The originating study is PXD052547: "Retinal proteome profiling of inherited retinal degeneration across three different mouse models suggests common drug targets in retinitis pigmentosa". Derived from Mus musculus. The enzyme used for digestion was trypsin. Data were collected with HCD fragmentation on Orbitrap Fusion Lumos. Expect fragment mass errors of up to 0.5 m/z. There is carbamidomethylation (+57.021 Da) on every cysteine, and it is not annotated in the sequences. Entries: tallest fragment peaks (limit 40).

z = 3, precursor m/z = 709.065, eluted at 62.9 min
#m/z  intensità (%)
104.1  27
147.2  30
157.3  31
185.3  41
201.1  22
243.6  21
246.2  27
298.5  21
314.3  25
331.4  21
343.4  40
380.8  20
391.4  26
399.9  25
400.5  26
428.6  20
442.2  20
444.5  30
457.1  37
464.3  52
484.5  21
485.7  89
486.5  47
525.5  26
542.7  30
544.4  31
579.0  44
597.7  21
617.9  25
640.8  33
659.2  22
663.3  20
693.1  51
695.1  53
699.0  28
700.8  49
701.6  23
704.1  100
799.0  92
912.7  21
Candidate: ALQSEVRKLQTAVSQQPNK - 90%
Formula: C90H157N29O30
Matched intensity: 20%
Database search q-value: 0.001
Species: Mus musculus
Neutral mass: 2124.173 Da
Annotated peaks: 147.2 -> y1 | 157.3 -> a2 | 185.3 -> b2 | 400.5 -> b4 | 457.1 -> b8^2+ | 799.0 -> y14^2+ | 912.7 -> b8